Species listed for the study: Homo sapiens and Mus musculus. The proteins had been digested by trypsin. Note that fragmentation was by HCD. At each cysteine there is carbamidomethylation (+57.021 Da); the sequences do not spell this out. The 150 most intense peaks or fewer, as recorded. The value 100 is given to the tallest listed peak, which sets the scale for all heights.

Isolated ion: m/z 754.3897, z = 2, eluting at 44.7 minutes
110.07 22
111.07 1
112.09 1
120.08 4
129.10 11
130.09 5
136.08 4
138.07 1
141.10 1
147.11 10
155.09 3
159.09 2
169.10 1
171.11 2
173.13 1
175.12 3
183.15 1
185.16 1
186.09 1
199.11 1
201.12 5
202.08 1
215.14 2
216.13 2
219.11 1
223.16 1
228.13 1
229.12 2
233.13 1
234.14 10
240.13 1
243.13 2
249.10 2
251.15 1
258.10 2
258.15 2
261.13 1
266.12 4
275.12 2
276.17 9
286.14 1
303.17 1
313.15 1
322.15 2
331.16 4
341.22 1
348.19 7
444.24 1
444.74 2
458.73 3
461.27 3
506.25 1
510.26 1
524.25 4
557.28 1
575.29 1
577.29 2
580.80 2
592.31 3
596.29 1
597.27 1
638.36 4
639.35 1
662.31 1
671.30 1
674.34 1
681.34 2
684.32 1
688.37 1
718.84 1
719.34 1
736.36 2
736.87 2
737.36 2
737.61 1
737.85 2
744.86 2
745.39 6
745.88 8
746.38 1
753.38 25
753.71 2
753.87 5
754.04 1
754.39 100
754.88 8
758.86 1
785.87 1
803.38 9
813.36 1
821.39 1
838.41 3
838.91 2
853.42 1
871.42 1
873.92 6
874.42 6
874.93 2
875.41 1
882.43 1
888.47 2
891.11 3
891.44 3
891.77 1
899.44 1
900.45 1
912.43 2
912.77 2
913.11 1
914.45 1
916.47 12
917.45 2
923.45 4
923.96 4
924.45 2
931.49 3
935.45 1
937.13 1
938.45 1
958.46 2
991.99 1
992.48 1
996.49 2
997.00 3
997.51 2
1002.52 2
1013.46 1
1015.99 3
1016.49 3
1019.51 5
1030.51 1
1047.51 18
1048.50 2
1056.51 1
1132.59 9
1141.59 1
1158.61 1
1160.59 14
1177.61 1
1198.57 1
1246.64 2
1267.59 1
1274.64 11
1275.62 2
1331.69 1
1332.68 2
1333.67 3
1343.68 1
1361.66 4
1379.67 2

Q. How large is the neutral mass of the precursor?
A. The neutral mass is 1506.765 Da, from (m/z − 1.00728) × 2.

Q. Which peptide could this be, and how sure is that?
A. WYRAPEIMLNSK, confident, 99%

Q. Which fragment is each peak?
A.
147.11 → y1
234.14 → y2
348.19 → y3
461.27 → y4
592.31 → y5
931.49 → y8
1002.52 → y9
506.25 → b3
577.29 → b4
674.34 → b5
803.38 → b6
916.47 → b7
458.73 → b7^2+
1047.51 → b8
524.25 → b8^2+
1160.59 → b9
580.80 → b9^2+
1274.64 → b10
1361.66 → b11
681.34 → b11^2+
129.10 → y1-H2O
130.09 → y1-NH3
216.13 → y2-H2O
331.16 → y3-NH3
444.24 → y4-NH3
575.29 → y5-NH3
688.37 → y6-NH3
1141.59 → y10-NH3
899.44 → b7-NH3
322.15 → a2
888.47 → a7
1019.51 → a8
1132.59 → a9
1246.64 → a10
1333.67 → a11
745.39 → p-H2O^2+
745.88 → p-NH3^2+
754.39 → p^2+
141.10 → AP-CO internal
169.10 → AP internal
202.08 → NS internal
215.14 → EI-CO internal
228.13 → LN internal
243.13 → EI internal
112.09 → imm. R-NH3
136.08 → imm. Y
159.09 → imm. W
746.38 → p-NH3^2+ 13C
900.45 → b7-NH3 13C